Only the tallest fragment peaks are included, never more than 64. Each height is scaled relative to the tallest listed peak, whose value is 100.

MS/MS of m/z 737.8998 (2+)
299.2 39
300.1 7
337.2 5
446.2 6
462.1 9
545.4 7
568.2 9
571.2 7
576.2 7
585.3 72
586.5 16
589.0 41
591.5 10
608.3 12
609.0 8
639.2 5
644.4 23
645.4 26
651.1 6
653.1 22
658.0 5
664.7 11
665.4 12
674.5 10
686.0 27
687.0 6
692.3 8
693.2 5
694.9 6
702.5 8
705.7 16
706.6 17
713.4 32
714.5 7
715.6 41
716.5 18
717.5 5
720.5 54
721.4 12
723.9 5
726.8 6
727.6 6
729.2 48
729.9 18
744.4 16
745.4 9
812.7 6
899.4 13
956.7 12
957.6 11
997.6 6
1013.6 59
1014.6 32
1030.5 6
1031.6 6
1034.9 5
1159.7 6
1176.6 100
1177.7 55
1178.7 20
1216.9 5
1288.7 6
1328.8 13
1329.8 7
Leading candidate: [Carbamidomethyl]-IQYGGSVKPNNIK - 0.70; something unlisted - 0.30
Observed mass: 1473.785 Da
Assignments:
mz,ion
299.2,b2
462.1,b3
568.2,y5-17
576.2,b5
585.3,y5
589.0,y11^2
608.3,b11^2
653.1,y12^2
713.4,y6
714.5,y6 isotope
729.2,p-18^2
744.4,b7-18
745.4,b7-18 isotope
899.4,y8
956.7,y9
1013.6,y10
1014.6,y10 isotope
1159.7,y11-17
1176.6,y11
1177.7,y11 isotope
1328.8,b12
1329.8,b12 isotope

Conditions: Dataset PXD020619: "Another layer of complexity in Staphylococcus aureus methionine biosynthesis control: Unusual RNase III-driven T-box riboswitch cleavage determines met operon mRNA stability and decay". Sample species: Staphylococcus aureus subsp. aureus str. Newman. Conditions of this sample: strain: Newman; material: cells; medium: chemically defined medium without methionine; treatment: methionine addition after methionine deprivation; dose: 10 mM methionine; time: 60 min after methionine addition; method: Orbitrap Elite, label-free. enzyme=trypsin. The peptide ions were fragmented by CID. MS2 resolution: low (0.5 m/z tolerance).